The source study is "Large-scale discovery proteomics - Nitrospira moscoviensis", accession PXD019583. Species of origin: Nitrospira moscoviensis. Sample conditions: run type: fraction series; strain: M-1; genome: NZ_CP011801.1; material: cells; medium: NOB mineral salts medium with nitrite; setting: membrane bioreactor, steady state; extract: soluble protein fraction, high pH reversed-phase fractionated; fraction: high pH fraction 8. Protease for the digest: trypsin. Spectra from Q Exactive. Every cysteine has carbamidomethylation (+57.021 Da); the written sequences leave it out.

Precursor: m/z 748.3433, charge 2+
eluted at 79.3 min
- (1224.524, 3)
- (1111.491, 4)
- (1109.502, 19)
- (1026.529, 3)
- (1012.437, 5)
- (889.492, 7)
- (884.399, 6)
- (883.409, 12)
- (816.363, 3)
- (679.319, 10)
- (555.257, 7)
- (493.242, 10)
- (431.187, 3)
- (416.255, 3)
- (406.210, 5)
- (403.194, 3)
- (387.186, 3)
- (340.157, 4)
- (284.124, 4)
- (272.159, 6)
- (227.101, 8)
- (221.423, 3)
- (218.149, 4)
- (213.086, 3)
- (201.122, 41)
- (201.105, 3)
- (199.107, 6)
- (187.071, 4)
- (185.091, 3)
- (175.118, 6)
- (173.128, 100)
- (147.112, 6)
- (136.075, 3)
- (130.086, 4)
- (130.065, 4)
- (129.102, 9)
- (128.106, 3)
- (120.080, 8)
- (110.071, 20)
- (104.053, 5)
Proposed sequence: SIADPEGFWSGMAK
Est. probability: 0.99
PTMs: none
Chemical formula: C67H98N16O21S
Monoisotopic mass: 1494.6813 Da
Explained intensity: 78%
Backbone bonds with an ion: 9 of 13
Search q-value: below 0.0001
Species: Nitrospira moscoviensis
Measured neutral mass: 1494.672 Da
Order taken from the database: S1-I2, P5-E6, G7-F8, G11-M12
Fragment assignments:
- (1224.524, 3) y11
- (1111.491, 4) unassigned
- (1109.502, 19) y10
- (1026.529, 3) unassigned
- (1012.437, 5) unassigned
- (889.492, 7) unassigned
- (884.399, 6) unassigned
- (883.409, 12) y8
- (816.363, 3) unassigned
- (679.319, 10) y6
- (555.257, 7) y10^2
- (493.242, 10) y5
- (431.187, 3) internal-PEGF
- (416.255, 3) unassigned
- (406.210, 5) y4
- (403.194, 3) unassigned
- (387.186, 3) b4
- (340.157, 4) unassigned
- (284.124, 4) internal-ADP
- (272.159, 6) b3
- (227.101, 8) internal-PE
- (221.423, 3) unassigned
- (218.149, 4) y2
- (213.086, 3) internal-DP
- (201.122, 41) b2
- (201.105, 3) unassigned
- (199.107, 6) internal-PE-CO
- (187.071, 4) internal-AD
- (185.091, 3) internal-DP-CO
- (175.118, 6) unassigned
- (173.128, 100) a2
- (147.112, 6) y1
- (136.075, 3) unassigned
- (130.086, 4) y1-NH3
- (130.065, 4) unassigned
- (129.102, 9) y1-H2O
- (128.106, 3) unassigned
- (120.080, 8) F immonium
- (110.071, 20) unassigned
- (104.053, 5) M immonium